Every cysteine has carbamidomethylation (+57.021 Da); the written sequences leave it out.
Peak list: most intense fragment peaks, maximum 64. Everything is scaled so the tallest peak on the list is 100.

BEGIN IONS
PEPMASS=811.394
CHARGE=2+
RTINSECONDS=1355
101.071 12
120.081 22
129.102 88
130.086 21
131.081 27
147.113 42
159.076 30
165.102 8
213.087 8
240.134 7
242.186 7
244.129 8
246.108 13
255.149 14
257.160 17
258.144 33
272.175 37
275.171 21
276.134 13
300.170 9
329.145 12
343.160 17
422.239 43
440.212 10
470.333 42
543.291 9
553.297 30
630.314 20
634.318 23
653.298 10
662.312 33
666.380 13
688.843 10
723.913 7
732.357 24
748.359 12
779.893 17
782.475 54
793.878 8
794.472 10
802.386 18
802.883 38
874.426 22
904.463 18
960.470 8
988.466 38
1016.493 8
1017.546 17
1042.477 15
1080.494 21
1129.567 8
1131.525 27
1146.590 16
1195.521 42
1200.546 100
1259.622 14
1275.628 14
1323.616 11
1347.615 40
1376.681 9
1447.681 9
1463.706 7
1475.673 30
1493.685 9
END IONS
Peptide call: SASTEELRNPDFQK
Conf.: high
Calculated mass: 1620.7744 Da | Intensity explained: 63% | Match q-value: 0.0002
Identified fragments:
b11: 1200.546
y1-H2O: 129.102
y3: 422.239
y1: 147.113
b12: 1347.615
b9: 988.466
precursor-NH3++: 802.883
y2-NH3: 258.144
b2: 159.076
b13: 1475.673
a2: 131.081
y12++: 732.357
y5: 634.318
b8: 874.426
immonium F: 120.081
y2: 275.171
y1-NH3: 130.086
precursor-H2O++: 802.386
y7: 904.463
y2-H2O: 257.160
y8: 1017.546
y9: 1146.590
y10: 1275.628
b3: 246.108
internal FQ: 276.134
b4-H2O: 329.145
immonium Q: 101.071
y6: 748.359
y11++: 688.843
a13: 1447.681
y11: 1376.681
internal PD: 213.087
y9-NH3: 1129.567
a9: 960.470
y12: 1463.706

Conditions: Derived from Homo sapiens. The sample: material: right atrium biopsy; clinical group: mitral valve regurgitation; fraction: 3. Proteolytic enzyme: trypsin. Peptides were fragmented with HCD and the spectra were recorded on Q Exactive.